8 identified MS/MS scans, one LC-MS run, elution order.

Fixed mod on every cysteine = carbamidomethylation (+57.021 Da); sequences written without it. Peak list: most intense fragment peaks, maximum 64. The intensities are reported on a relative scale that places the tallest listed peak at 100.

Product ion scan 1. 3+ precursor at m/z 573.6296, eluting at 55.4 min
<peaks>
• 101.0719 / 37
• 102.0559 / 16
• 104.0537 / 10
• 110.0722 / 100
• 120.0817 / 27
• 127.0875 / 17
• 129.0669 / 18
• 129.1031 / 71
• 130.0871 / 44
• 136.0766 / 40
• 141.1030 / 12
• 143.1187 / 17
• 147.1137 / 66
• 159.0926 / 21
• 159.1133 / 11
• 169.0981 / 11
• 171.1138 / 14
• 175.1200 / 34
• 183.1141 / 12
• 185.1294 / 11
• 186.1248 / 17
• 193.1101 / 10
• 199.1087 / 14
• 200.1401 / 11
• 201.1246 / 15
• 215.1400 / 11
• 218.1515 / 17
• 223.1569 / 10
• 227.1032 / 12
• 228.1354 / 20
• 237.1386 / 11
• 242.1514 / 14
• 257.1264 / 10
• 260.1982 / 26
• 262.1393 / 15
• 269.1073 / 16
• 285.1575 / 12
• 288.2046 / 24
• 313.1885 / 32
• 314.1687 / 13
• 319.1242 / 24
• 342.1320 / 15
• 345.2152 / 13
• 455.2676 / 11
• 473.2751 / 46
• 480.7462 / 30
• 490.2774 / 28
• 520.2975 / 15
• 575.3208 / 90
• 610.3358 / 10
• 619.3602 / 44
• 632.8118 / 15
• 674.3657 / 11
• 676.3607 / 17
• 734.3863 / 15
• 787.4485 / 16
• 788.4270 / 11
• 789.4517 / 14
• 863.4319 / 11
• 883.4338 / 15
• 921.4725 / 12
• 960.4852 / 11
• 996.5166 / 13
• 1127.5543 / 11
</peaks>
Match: AGINVHMLTGDHPGTAK
Match confidence: secure
Mods: none; Calculated mass: 1717.8570 Da; Precursor neutral mass: 1717.867 Da; Order not shown by the fragments: A1-G2, N4-V5, T9-D11, P13-T15
Peak identities: {"147.1137": "y1", "218.1515": "y2", "473.2751": "y5", "237.1386": "y5^2", "610.3358": "y6", "883.4338": "y9", "996.5166": "y10", "1127.5543": "y11", "632.8118": "y12^2", "129.0669": "b2", "242.1514": "b3", "455.2676": "b5", "129.1031": "y1-18", "130.0871": "y1-17", "200.1401": "y2-18", "201.1246": "y2-17", "228.1354": "y5-18^2", "101.0719": "a2", "285.1575": "int(GIN)", "104.0537": "M immonium", "110.0722": "H immonium"}

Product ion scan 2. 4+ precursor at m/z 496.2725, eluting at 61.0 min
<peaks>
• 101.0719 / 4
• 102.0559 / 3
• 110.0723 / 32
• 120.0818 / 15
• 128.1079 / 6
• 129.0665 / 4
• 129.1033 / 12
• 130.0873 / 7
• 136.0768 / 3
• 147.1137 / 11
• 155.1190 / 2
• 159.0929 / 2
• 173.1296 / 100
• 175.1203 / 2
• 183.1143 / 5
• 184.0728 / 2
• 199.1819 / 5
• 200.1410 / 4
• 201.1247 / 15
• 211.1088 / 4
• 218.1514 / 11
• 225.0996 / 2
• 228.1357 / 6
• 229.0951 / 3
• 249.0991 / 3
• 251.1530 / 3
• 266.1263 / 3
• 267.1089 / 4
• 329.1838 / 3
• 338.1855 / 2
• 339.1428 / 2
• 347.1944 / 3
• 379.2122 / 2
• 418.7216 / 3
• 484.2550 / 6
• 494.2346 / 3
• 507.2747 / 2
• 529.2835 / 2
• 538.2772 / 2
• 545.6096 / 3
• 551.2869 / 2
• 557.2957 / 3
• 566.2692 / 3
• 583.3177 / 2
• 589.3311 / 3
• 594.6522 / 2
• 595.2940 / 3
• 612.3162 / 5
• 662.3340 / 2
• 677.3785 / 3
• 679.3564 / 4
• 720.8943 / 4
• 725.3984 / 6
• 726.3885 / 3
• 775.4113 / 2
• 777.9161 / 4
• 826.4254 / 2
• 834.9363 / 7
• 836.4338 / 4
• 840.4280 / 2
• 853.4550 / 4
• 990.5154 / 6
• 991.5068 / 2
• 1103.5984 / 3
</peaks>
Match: SLLNNSHLLHQIQHEAK
Match confidence: secure
Mods: none; Calculated mass: 1981.0494 Da; Precursor neutral mass: 1981.061 Da; Order not shown by the fragments: S1-L2, H7-L8
Peak identities: {"147.1137": "y1", "218.1514": "y2", "347.1944": "y3", "484.2550": "y4", "612.3162": "y5", "725.3984": "y6", "853.4550": "y7", "990.5154": "y8", "1103.5984": "y9", "677.3785": "y11^2", "720.8943": "y12^2", "777.9161": "y13^2", "834.9363": "y14^2", "594.6522": "y15^3", "201.1247": "b2", "129.1033": "y1-18", "130.0873": "y1-17", "200.1410": "y2-18", "329.1838": "y3-18", "836.4338": "y7-17", "418.7216": "y7-17^2", "826.4254": "y14-17^2", "183.1143": "b2-18", "173.1296": "a2", "225.0996": "int(SH)", "228.1357": "int(LN)", "229.0951": "int(NN)", "249.0991": "int(HE-18)", "251.1530": "int(HL)", "266.1263": "int(HQ)", "267.1089": "int(HE)", "338.1855": "int(SHL)", "339.1428": "int(NSH)", "379.2122": "int(LHQ)", "101.0719": "Q immonium", "102.0559": "E immonium", "110.0723": "H immonium"}

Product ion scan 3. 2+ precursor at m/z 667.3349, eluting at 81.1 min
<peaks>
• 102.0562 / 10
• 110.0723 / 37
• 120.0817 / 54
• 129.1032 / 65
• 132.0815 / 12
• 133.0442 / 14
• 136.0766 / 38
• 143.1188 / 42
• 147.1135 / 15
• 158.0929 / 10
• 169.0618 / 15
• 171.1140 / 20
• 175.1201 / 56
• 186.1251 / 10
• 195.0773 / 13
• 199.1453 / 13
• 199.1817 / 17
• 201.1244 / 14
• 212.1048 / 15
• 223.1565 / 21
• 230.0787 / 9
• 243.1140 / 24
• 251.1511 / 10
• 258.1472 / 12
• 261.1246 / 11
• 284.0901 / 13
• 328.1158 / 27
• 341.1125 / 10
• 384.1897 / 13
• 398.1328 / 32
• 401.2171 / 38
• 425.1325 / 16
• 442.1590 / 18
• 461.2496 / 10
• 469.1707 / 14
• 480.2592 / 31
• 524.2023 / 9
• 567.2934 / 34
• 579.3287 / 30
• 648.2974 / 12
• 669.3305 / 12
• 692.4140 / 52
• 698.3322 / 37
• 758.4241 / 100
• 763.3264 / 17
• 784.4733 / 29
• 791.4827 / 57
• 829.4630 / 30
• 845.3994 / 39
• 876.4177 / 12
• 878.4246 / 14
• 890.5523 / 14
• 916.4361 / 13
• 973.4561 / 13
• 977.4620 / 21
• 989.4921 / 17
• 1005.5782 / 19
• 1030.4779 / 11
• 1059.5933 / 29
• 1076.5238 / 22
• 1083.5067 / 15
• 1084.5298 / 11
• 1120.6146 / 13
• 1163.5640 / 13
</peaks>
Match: GLSSCAPFLPER
Match confidence: secure
Mods: only the fixed ones; Calculated mass: 1332.6496 Da; Precursor neutral mass: 1332.655 Da; Order not shown by the fragments: G1-L2, P7-L9, P10-E11
Peak identities: {"175.1201": "y1", "401.2171": "y3", "758.4241": "y6", "829.4630": "y7", "989.4921": "y8", "1076.5238": "y9", "1163.5640": "y10", "171.1140": "b2", "258.1472": "b3", "158.0929": "y1-17", "384.1897": "y3-17", "143.1188": "a2", "102.0562": "E immonium", "120.0817": "F immonium", "133.0442": "C(cam) immonium"}
Looks chimeric with: NPDDVVIVAAYR/2 at m/z 666.35, with b2 212.1048, b4 442.1590, y4 480.2592, y5 579.3287, y6 692.4140, y7 791.4827, y8 890.5523, y9 1005.5782, y10 1120.6146

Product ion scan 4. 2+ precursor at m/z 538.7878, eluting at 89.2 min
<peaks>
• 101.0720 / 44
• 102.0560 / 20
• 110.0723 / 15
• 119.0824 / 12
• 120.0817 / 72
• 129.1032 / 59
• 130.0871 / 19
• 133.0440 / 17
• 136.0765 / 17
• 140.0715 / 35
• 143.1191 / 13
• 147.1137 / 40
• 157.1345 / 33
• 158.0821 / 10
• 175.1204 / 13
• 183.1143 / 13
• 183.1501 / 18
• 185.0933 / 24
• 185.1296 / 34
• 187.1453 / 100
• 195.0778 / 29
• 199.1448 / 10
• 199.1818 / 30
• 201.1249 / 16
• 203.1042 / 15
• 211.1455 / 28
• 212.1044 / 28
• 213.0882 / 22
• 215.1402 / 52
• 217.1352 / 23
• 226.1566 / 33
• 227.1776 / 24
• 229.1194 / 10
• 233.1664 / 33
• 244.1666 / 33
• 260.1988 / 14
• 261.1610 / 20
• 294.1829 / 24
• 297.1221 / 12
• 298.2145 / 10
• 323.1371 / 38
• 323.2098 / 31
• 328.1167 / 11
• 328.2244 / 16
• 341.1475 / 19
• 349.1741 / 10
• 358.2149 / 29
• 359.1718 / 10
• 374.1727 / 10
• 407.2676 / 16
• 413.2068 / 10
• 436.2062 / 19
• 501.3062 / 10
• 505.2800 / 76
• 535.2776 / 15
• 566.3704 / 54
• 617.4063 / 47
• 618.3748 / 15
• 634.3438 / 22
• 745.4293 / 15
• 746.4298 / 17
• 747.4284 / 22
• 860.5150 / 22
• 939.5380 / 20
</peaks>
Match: ETDLLPNFK
Match confidence: probable
Mods: none; Calculated mass: 1075.5550 Da; Precursor neutral mass: 1075.561 Da; Order not shown by the fragments: E1-L5, P6-N7
Peak identities: {"147.1137": "y1", "294.1829": "y2", "505.2800": "y4", "129.1032": "y1-18", "130.0871": "y1-17", "213.0882": "b2-18", "328.1167": "b3-18", "102.0560": "a1", "203.1042": "a2", "120.0817": "F immonium"}
Looks chimeric with: TLLIVVSSDK/2 at m/z 537.83, with b2 215.1402, b3 328.2244, y3 349.1741, y4 436.2062, y6 634.3438, y7 747.4284

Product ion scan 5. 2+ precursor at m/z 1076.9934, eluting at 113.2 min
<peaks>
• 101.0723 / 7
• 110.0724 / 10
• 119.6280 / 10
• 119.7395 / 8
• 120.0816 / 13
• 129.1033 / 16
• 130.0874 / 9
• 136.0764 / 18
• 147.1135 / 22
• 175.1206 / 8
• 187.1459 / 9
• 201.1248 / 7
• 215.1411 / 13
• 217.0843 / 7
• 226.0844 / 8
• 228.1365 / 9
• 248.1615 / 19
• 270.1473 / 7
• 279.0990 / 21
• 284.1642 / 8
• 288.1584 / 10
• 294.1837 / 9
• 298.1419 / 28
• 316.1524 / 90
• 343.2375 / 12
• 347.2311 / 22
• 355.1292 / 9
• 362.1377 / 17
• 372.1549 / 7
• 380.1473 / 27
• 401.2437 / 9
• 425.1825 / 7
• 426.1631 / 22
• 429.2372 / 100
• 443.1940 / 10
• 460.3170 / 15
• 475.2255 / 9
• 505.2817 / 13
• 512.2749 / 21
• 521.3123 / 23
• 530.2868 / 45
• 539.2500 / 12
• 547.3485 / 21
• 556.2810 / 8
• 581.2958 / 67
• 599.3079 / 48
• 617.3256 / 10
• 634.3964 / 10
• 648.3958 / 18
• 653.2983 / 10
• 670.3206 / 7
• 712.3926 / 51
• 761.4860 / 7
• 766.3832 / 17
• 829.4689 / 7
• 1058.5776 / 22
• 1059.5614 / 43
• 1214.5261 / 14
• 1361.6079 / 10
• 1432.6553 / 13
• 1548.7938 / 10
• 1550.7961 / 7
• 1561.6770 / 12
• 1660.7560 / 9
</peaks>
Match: YDTIVEAFGLCCHEDPVK
Match confidence: secure
Mods: only the fixed ones; Calculated mass: 2151.9605 Da; Precursor neutral mass: 2151.972 Da; Order not shown by the fragments: Y1-D2, G9-D15, P16-V17
Peak identities: {"147.1135": "y1", "343.2375": "y3", "1214.5261": "y10", "1361.6079": "y11", "1432.6553": "y12", "1561.6770": "y13", "1660.7560": "y14", "279.0990": "b2", "380.1473": "b3", "129.1033": "y1-18", "130.0874": "y1-17", "362.1377": "b3-18", "475.2255": "b4-18", "110.0724": "H immonium", "120.0816": "F immonium", "136.0764": "Y immonium"}

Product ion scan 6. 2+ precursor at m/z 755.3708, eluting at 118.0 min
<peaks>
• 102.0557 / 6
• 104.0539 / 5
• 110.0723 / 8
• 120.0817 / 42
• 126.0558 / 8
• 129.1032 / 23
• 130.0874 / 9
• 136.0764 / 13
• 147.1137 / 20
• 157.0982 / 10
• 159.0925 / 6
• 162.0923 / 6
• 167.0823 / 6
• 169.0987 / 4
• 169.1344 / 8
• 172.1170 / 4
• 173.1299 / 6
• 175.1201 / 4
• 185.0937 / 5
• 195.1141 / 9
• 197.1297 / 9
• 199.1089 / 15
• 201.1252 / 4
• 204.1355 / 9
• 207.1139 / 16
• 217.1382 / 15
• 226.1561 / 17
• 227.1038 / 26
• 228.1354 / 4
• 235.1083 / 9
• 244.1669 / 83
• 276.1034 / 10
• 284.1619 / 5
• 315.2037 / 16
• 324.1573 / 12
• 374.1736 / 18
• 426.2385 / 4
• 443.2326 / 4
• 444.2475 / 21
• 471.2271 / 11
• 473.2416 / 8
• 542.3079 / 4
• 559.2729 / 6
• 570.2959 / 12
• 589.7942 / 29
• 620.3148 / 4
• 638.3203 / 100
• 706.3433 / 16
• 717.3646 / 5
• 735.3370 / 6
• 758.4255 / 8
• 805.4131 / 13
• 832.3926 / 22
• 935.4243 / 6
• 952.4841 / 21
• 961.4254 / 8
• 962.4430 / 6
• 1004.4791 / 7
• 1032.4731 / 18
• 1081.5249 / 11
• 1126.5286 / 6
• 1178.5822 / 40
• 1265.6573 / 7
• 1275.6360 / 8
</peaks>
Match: FSPPEFVFDEAPK
Match confidence: secure
Mods: none; Calculated mass: 1508.7187 Da; Precursor neutral mass: 1508.727 Da; Order not shown by the fragments: F1-S2
Peak identities: {"147.1137": "y1", "244.1669": "y2", "315.2037": "y3", "444.2475": "y4", "559.2729": "y5", "706.3433": "y6", "805.4131": "y7", "952.4841": "y8", "1081.5249": "y9", "1178.5822": "y10", "589.7942": "y10^2", "1275.6360": "y11", "638.3203": "y11^2", "235.1083": "b2", "129.1032": "y1-18", "130.0874": "y1-17", "226.1561": "y2-18", "426.2385": "y4-18", "207.1139": "a2", "157.0982": "int(SP-28)", "167.0823": "int(SP-18)", "169.0987": "int(AP)", "185.0937": "int(SP)", "195.1141": "int(PP)", "199.1089": "int(PE-28)", "227.1038": "int(PE)", "324.1573": "int(PPE)", "374.1736": "int(PEF)", "471.2271": "int(PPEF)", "473.2416": "int(PEFV)", "570.2959": "int(PPEFV)", "620.3148": "int(PEFVF)", "717.3646": "int(PPEFVF)", "735.3370": "int(PEFVFD)", "102.0557": "E immonium", "120.0817": "F immonium"}

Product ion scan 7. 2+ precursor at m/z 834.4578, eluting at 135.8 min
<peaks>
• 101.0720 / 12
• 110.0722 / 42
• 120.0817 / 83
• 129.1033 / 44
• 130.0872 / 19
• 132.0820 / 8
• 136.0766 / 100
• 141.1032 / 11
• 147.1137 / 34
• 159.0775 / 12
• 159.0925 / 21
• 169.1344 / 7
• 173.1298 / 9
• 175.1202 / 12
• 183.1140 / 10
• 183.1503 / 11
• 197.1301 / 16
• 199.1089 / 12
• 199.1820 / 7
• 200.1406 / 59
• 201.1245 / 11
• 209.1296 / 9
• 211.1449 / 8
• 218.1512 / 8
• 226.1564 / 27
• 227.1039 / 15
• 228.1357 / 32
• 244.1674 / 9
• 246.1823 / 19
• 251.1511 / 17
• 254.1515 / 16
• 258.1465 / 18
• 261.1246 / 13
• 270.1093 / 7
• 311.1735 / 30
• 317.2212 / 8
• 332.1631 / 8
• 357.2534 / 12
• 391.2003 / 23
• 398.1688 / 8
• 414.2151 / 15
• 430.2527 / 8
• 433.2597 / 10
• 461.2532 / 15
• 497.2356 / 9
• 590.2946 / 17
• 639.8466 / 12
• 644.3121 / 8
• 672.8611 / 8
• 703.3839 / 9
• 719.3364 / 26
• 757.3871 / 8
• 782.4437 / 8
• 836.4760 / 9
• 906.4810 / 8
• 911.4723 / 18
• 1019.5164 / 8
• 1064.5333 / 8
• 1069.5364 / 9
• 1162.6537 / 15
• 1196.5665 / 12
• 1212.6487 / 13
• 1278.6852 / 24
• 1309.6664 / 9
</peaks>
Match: [Gln->pyro-Glu]-QVLHELEGSYGLLVK
Match confidence: secure
Mods: cyclisation to pyroglutamate on the N-terminus; Calculated mass: 1666.8930 Da; Precursor neutral mass: 1666.901 Da; Order not shown by the fragments: Q1-L3, G8-G11
Peak identities: {"147.1137": "y1", "246.1823": "y2", "836.4760": "y8", "672.8611": "y12^2", "461.2532": "b4", "590.2946": "b5", "703.3839": "b6", "1196.5665": "b11", "1309.6664": "b12", "129.1033": "y1-18", "130.0872": "y1-17", "183.1140": "a2", "433.2597": "a4", "101.0720": "Q immonium", "110.0722": "H immonium", "136.0766": "Y immonium"}

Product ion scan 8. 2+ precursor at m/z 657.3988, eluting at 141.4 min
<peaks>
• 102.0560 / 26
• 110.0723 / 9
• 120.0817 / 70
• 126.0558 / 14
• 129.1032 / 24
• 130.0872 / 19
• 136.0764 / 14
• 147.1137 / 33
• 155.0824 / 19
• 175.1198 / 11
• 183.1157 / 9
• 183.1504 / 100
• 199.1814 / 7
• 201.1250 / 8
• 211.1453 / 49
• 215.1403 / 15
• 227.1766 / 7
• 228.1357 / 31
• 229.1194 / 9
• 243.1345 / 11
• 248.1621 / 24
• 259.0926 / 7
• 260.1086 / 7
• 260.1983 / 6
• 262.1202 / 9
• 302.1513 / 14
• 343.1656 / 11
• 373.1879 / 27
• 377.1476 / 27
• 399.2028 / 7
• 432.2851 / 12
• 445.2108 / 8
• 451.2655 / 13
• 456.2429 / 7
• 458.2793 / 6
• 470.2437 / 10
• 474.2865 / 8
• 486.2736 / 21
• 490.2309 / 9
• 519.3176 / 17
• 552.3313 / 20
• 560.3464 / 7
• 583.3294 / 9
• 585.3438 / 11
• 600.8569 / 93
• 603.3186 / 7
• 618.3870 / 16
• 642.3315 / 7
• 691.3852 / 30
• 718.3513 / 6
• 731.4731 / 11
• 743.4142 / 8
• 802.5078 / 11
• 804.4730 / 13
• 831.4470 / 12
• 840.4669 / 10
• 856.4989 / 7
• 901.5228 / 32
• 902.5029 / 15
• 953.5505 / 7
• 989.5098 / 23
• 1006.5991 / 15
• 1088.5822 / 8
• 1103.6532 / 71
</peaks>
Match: LPPGFAIVSALTK
Match confidence: secure
Mods: none; Calculated mass: 1312.7755 Da; Precursor neutral mass: 1312.783 Da; Order not shown by the fragments: G4-F5
Peak identities: {"147.1137": "y1", "248.1621": "y2", "432.2851": "y4", "519.3176": "y5", "618.3870": "y6", "731.4731": "y7", "802.5078": "y8", "1006.5991": "y10", "1103.6532": "y11", "552.3313": "y11^2", "600.8569": "y12^2", "211.1453": "b2", "583.3294": "b6", "953.5505": "b10", "129.1032": "y1-18", "130.0872": "y1-17", "183.1504": "a2", "155.0824": "int(PG)", "215.1403": "int(LT)", "302.1513": "int(PGF)", "373.1879": "int(PGFA)", "399.2028": "int(PPGF)", "470.2437": "int(PPGFA)", "486.2736": "int(PGFAI)", "585.3438": "int(PGFAIV)", "120.0817": "F immonium"}

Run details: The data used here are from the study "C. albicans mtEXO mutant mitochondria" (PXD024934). Sample: Candida albicans. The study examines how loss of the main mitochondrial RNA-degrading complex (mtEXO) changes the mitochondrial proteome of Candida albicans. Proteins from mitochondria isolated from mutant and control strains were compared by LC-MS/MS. The sample: material: isolated mitochondria; extract: FASP trypsin digest. Proteolysis was carried out with trypsin. Spectra were acquired by HCD fragmentation; the instrument was LTQ Orbitrap Elite.